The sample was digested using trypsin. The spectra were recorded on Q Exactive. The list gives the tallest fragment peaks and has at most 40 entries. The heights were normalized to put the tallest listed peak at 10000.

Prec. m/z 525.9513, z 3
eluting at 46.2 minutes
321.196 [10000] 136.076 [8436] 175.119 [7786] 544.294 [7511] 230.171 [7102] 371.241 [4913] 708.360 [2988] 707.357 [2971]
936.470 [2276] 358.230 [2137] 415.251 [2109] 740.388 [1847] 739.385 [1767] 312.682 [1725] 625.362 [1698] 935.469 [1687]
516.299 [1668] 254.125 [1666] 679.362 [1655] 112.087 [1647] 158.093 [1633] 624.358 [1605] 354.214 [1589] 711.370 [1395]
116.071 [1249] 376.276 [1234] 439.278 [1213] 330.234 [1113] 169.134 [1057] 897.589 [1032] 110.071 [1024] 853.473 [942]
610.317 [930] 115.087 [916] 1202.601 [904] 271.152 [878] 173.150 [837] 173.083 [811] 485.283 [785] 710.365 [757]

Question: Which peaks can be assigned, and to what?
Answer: 175.12 -> y(1); 371.24 -> y(3); 321.20 -> y(5)^2; 358.23 -> b(1); 415.25 -> b(2); 544.29 -> b(3); 707.36 -> b(4); 935.47 -> b(6); 158.09 -> y(1)-17; 354.21 -> y(3)-17; 624.36 -> y(5)-17; 312.68 -> y(5)-17^2; 739.39 -> y(6)-17; 330.23 -> a(1); 516.30 -> a(3); 679.36 -> a(4); 271.15 -> internal-NR; 112.09 -> immonium R-17; 136.08 -> immonium Y; 230.17 -> cleaved tag

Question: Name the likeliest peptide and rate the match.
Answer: [+229.1629]-QGEYIDNRPVR
Estimated confidence: 99%

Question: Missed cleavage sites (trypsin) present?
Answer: No missed cleavages.

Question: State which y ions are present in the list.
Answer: y1, y3 and y5.